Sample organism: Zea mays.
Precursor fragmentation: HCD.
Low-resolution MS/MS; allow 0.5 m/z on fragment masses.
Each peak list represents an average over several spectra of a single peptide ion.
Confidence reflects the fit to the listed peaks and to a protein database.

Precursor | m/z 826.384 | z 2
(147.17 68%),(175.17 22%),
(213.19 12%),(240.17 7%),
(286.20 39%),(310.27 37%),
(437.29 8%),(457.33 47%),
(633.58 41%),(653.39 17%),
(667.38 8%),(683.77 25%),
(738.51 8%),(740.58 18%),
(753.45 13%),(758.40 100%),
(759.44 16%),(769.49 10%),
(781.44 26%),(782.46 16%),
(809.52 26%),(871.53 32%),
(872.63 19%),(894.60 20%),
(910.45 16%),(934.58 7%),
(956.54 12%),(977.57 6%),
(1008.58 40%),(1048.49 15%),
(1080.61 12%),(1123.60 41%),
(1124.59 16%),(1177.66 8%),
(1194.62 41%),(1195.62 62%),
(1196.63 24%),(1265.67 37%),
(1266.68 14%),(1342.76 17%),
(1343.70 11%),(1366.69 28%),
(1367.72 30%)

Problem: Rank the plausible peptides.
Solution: DGLTAADHLGEDFYK
Reliability: 0.99
Could also be: none found

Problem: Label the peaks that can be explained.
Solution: 147.17 [y1], 286.20 [b3], 310.27 [y2], 457.33 [y3], 633.58 [y11^2+], 683.77 [y12^2+], 740.58 [y13^2+], 753.45 [a8 or b14^2+], 758.40 [y6], 759.44 [y6 M+1], 781.44 [b8], 782.46 [b8 M+1], 871.53 [y7], 872.63 [y7 M+1], 894.60 [b9], 934.58 [b10-17], 1008.58 [y8], 1080.61 [b11], 1123.60 [y9], 1124.59 [y9 M+1], 1177.66 [b12-18 or y10-17], 1194.62 [y10], 1195.62 [b12], 1196.63 [b12 M+1], 1265.67 [y11], 1266.68 [y11 M+1], 1342.76 [b13], 1343.70 [b13 M+1], 1366.69 [y12]

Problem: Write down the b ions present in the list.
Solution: b3, b8, b9, b11, b12 and b13.

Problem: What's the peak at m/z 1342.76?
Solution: The identity of the m/z 1342.76 peak is b13: the first 13 residues (DGLTAADHLGEDF), charge 1+.

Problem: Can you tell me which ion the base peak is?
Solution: Assignment for m/z 758.40: y6, i.e. the last 6 residues (GEDFYK), charge 1+.